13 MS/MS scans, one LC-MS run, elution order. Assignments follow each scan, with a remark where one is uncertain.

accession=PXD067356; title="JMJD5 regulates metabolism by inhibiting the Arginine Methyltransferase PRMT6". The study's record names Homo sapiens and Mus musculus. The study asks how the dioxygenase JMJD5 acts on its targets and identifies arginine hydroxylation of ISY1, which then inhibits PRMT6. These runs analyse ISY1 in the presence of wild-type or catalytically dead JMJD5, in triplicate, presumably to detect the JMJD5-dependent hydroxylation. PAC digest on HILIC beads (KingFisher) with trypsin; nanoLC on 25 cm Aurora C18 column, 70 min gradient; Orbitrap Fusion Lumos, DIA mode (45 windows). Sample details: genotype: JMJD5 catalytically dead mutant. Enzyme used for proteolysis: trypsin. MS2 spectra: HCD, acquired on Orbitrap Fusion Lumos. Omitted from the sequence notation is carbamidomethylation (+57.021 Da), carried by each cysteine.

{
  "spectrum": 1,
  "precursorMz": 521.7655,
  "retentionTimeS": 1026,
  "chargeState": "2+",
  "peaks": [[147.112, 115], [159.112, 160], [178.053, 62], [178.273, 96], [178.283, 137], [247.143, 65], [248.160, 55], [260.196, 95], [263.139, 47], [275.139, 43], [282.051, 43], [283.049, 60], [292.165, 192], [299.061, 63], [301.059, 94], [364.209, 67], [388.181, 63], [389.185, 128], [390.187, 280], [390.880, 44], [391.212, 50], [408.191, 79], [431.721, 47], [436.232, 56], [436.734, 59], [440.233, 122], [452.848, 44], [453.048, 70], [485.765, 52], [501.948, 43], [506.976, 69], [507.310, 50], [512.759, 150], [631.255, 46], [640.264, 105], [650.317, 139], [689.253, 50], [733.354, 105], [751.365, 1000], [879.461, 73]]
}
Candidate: YKTELCTK, probability 0.99
PTMs: only the fixed ones
Precursor error: -0.0 ppm
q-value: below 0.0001
Protein match: Protein MIS12 homolog (MIS12, Q9H081)
Taxon: Homo sapiens
Fragment assignments: 751.365 = y6+, 292.165 = b2+, 512.759 = parent-H2O++, 650.317 = y5+, 389.185 = b6-H2O++, 440.233 = y7++, 147.112 = y1+, 733.354 = y6-H2O+, 408.191 = y3+, 879.461 = y7+, 248.160 = y2+, 431.721 = y7-NH3++, 275.139 = b2-NH3+

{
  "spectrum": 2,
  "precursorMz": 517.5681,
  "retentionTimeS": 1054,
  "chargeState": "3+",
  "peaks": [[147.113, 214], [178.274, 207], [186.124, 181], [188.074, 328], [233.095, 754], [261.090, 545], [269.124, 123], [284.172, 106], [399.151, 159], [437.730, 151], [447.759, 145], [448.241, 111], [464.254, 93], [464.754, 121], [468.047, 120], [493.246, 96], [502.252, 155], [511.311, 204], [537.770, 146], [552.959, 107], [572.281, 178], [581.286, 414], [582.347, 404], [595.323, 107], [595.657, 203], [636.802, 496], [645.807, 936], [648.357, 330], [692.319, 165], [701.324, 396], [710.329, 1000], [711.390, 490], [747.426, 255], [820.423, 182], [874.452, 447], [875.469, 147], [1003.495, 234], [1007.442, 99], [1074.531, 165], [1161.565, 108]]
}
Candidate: MEESAEYEAARHK, probability 0.99
PTMs: none
Precursor error: -0.4 ppm
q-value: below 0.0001
Fragment assignments: 710.329 = y12++, 645.807 = y11++, 233.095 = a2+, 261.090 = b2+, 636.802 = y11-H2O++, 711.390 = y6+, 874.452 = y7+, 581.286 = y10++, 582.347 = y5+, 701.324 = y12-H2O++, 1003.495 = y8+, 147.113 = y1+, 511.311 = y4+, 572.281 = y10-H2O++, 1074.531 = y9+, 502.252 = y8++, 437.730 = y7++, 537.770 = y9++, 1161.565 = y10+, 284.172 = y2+, 493.246 = y8-H2O++

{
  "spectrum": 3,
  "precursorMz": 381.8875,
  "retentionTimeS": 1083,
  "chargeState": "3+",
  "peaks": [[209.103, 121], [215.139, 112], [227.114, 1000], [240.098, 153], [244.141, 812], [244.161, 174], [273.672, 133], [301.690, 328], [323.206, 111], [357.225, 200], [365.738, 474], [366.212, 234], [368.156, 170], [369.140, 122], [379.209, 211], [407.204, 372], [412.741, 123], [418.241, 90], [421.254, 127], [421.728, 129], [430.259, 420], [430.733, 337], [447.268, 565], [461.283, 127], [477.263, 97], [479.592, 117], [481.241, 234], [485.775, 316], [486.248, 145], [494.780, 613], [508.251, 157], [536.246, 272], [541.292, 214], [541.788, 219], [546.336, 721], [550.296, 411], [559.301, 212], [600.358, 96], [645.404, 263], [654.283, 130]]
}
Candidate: QQEIVVSRGK, probability 0.90
PTMs: none
Precursor error: -0.1 ppm
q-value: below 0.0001
Fragment assignments: 546.336 = y5+, 447.268 = y4+, 645.404 = y6+, 481.241 = b4-H2O+, 368.156 = b3-H2O+, 240.098 = b2-NH3+, 273.672 = y5++, 369.140 = b3-NH3+, 323.206 = y6++

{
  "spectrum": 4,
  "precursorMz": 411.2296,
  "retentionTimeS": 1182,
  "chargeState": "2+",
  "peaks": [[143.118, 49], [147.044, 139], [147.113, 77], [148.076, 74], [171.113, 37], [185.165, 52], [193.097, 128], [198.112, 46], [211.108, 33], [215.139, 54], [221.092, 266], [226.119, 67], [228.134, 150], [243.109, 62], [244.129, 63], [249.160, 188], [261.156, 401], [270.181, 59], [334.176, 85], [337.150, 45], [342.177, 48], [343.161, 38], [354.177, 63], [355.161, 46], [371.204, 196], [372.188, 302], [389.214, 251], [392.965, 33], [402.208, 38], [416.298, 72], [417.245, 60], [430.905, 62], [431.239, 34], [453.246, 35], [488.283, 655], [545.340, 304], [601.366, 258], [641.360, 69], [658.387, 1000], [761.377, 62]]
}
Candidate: YGIVQNK, probability 0.99
PTMs: none
Precursor error: +0.4 ppm
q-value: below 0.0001
Fragment assignments: 658.387 = y6+, 488.283 = y4+, 261.156 = y2+, 372.188 = y3-NH3+, 221.092 = b2+, 601.366 = y5+, 389.214 = y3+, 371.204 = y3-H2O+, 228.134 = int. VQ, 193.097 = a2+, 334.176 = b3+, 147.113 = y1+, 641.360 = y6-NH3+, 244.129 = y2-NH3+, 243.109 = int. QN, 270.181 = int. GIV, 143.118 = int. GI-CO, 342.177 = int. VQN, 171.113 = int. GI

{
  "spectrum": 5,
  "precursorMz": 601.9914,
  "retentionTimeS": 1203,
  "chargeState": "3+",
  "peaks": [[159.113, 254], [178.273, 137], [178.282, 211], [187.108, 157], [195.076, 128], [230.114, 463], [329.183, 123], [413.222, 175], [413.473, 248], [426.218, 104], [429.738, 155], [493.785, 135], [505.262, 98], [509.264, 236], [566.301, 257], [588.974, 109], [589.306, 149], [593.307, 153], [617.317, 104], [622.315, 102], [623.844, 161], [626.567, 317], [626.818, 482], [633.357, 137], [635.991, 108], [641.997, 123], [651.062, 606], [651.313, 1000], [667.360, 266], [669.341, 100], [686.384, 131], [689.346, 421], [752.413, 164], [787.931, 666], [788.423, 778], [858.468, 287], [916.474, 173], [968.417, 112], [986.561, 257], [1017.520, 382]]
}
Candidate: unidentified

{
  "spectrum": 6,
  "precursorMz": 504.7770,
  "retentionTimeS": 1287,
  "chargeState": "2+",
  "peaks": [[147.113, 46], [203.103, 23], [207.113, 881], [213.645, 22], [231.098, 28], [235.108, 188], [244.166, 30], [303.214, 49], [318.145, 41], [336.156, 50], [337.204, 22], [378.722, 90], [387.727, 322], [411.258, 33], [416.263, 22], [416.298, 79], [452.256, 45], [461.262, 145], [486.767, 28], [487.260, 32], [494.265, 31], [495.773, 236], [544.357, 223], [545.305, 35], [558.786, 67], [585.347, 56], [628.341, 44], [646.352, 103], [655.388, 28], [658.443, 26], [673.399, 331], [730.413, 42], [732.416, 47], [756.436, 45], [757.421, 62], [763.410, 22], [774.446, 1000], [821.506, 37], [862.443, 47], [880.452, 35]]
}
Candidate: SFTEQLRK, probability 0.99
PTMs: none
Precursor error: -0.5 ppm
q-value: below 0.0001
Fragment assignments: 774.446 = y6+, 207.113 = a2+, 673.399 = y5+, 387.727 = y6++, 495.773 = parent-H2O++, 544.357 = y4+, 235.108 = b2+, 461.262 = y7++, 378.722 = y6-H2O++, 416.298 = y3+, 757.421 = y6-NH3+, 336.156 = b3+, 303.214 = y2+, 862.443 = b7+, 147.113 = y1+, 452.256 = y7-H2O++, 756.436 = y6-H2O+, 318.145 = b3-H2O+, 655.388 = y5-H2O+, 231.098 = int. TE, 203.103 = int. TE-CO, 337.204 = y5++

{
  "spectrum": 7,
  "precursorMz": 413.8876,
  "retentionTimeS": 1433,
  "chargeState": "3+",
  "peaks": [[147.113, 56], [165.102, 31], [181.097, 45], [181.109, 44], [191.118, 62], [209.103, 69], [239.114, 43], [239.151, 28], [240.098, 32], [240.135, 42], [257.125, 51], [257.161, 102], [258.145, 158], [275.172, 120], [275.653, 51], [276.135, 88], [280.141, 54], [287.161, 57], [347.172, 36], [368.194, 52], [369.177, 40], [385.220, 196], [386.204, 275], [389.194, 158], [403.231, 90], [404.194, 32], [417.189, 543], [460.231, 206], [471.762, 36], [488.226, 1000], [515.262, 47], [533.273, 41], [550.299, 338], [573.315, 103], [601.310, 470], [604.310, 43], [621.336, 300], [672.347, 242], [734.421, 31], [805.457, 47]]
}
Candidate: EPAHALAFQQK, probability 0.99
PTMs: none
Precursor error: +0.2 ppm
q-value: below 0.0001
Fragment assignments: 488.226 = b5-H2O+, 417.189 = b4-H2O+, 601.310 = b6-H2O+, 550.299 = y4+, 621.336 = y5+, 386.204 = y3-NH3+, 672.347 = b7-H2O+, 385.220 = y3-H2O+, 258.145 = y2-NH3+, 275.172 = y2+, 257.161 = y2-H2O+, 403.231 = y3+, 276.135 = int. FQ, 209.103 = int. AH, 147.113 = y1+, 280.141 = int. AHA, 275.653 = y4++, 257.125 = int. QQ, 805.457 = y7+, 181.109 = int. AH-CO, 604.310 = y5-NH3+, 533.273 = y4-NH3+, 471.762 = y8++, 347.172 = int. AFQ, 404.194 = int. FQQ, 734.421 = y6+

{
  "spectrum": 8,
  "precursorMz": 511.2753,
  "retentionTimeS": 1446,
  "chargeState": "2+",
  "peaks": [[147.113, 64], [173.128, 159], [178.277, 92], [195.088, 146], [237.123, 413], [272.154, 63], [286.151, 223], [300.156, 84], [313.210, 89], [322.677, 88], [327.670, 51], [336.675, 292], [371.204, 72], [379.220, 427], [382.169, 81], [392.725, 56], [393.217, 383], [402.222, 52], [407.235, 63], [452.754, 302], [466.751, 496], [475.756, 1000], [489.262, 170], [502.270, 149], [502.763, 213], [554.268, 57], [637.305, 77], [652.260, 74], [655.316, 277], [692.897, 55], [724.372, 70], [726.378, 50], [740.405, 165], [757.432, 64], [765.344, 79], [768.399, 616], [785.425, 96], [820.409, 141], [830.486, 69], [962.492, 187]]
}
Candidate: RREETIFA, probability 0.99
PTMs: none
Precursor error: +0.8 ppm
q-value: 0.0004
Fragment assignments: 768.399 = b6-NH3+, 466.751 = b7++, 237.123 = y2+, 393.217 = b6++, 336.675 = b5++, 655.316 = b5-NH3+, 286.151 = b4++, 502.763 = parent-NH3++, 502.270 = parent-H2O++, 785.425 = b6+, 313.210 = b2+, 757.432 = a6+, 554.268 = b4-NH3+, 327.670 = b5-H2O++

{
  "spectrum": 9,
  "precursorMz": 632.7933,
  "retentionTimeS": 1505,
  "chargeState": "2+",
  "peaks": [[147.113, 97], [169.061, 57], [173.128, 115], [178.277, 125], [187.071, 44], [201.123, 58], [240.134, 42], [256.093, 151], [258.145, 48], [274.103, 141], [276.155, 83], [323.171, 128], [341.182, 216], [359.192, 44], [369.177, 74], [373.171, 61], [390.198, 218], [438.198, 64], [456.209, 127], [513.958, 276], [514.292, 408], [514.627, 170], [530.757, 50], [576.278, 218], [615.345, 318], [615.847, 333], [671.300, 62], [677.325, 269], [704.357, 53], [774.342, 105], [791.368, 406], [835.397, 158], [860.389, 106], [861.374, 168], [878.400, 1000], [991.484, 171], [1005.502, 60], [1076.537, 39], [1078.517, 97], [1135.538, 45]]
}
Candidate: EGSLSNTWNEK, probability 0.99
PTMs: none
Precursor error: -0.9 ppm
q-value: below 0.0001
Fragment assignments: 878.400 = y7+, 791.368 = y6+, 677.325 = y5+, 390.198 = y3+, 576.278 = y4+, 991.484 = y8+, 861.374 = y7-NH3+, 256.093 = b3-H2O+, 274.103 = b3+, 456.209 = b5-H2O+, 173.128 = int. SL-CO, 860.389 = y7-H2O+, 774.342 = y6-NH3+, 147.113 = y1+, 1078.517 = y9+, 276.155 = y2+, 369.177 = b4-H2O+, 671.300 = b7-H2O+, 373.171 = y3-NH3+, 201.123 = int. SL, 169.061 = b2-H2O+, 530.757 = y9-H2O++, 258.145 = y2-H2O+, 1135.538 = y10+, 187.071 = b2+

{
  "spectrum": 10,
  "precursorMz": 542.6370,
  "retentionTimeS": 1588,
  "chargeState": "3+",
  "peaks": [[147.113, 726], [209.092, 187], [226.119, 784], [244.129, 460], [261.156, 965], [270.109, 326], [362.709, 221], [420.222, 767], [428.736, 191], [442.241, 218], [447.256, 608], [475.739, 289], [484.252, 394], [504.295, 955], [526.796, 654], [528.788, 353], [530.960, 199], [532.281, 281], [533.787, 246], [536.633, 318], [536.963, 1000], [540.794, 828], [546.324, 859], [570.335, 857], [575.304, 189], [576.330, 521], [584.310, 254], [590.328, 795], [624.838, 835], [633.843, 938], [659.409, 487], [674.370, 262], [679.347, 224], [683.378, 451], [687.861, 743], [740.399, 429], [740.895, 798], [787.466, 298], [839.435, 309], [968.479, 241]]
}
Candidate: DGRLKPGDQLVSVNK, probability 0.99
PTMs: none
Precursor error: -0.3 ppm
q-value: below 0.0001
Protein match: Syntaxin-binding protein 4 (STXBP4, Q6ZWJ1)
Taxon: Homo sapiens
Fragment assignments: 536.963 = parent-NH3+++, 261.156 = y2+, 504.295 = y14+++, 633.843 = b12++, 546.324 = y5+, 570.335 = b5+, 624.838 = b12-H2O++, 540.794 = b10++, 590.328 = b11++, 420.222 = b8++, 147.113 = y1+, 447.256 = y4+, 659.409 = y6+, 244.129 = y2-NH3+, 683.378 = b13++, 740.399 = b14++, 484.252 = b9++, 528.788 = y10++, 270.109 = int. PGD, 536.633 = parent-H2O+++, 839.435 = b8+, 787.466 = y7+, 475.739 = b9-NH3++, 532.281 = b10-NH3++, 674.370 = b13-H2O++, 362.709 = b7++, 442.241 = b4+

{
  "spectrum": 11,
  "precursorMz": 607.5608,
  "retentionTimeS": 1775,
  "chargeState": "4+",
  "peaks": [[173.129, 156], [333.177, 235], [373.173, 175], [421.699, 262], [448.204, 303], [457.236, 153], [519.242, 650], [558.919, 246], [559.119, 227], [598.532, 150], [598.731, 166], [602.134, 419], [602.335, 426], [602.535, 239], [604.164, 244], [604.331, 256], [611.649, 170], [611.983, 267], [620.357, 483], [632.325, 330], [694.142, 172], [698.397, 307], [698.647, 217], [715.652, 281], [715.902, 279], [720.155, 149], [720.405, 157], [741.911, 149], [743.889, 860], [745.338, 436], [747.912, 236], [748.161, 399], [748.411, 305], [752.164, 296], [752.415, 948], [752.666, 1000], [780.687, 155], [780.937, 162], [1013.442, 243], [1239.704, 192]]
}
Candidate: VAHHGENPVSCPELVQQLREK, probability 0.60
Fragment assignments: 743.889 = y12++, 620.357 = y10++, 745.338 = b7+, 421.699 = b8++, 1239.704 = y10+, 373.173 = b7++

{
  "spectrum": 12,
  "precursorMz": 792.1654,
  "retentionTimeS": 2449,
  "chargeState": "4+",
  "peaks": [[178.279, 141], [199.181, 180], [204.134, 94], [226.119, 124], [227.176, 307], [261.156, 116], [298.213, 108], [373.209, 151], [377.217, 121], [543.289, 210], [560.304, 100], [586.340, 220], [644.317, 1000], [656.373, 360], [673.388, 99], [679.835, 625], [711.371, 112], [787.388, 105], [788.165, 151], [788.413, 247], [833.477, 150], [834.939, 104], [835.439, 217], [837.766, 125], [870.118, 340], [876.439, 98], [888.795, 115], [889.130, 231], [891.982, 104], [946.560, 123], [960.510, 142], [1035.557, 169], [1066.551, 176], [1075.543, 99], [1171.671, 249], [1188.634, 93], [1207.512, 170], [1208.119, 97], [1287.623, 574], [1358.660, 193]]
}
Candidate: SRIADLPPANPDHIGGYRLATATFAGIENK, probability 0.60
Fragment assignments: 656.373 = b6+, 543.289 = b5+, 1035.557 = b10+, 377.217 = b7++, 261.156 = y2+, 834.939 = y16++, 560.304 = y5+

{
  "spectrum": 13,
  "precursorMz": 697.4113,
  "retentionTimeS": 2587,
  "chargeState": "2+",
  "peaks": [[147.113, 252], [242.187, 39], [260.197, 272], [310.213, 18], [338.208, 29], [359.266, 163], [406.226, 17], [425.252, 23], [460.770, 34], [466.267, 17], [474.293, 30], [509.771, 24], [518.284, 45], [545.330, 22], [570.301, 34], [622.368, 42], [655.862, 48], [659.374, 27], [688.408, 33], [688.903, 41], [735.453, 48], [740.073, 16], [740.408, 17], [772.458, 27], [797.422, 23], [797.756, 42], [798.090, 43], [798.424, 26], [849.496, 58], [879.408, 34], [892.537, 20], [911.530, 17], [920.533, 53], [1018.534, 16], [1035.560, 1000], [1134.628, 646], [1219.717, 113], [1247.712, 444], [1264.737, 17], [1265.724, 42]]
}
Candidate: [Gln->pyro-Glu]-QLIQRLNADVLK, probability 0.99
PTMs: cyclisation to pyroglutamate on the N-terminus
Precursor error: -0.6 ppm
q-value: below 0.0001
Fragment assignments: 1035.560 = b9+, 1134.628 = b10+, 1247.712 = b11+, 260.197 = y2+, 147.113 = y1+, 359.266 = y3+, 1219.717 = a11+, 849.496 = b7+, 920.533 = b8+, 735.453 = b6+, 518.284 = b9++, 622.368 = b5+, 688.903 = parent-NH3++, 242.187 = y2-H2O+, 460.770 = b8++, 688.408 = parent-H2O++, 474.293 = y4+, 338.208 = b3+, 659.374 = y6+, 772.458 = y7+, 509.771 = b9-NH3++, 425.252 = b7++, 545.330 = y5+, 892.537 = a8+, 310.213 = a3+, 911.530 = y8-NH3+, 466.267 = b4+, 1018.534 = b9-NH3+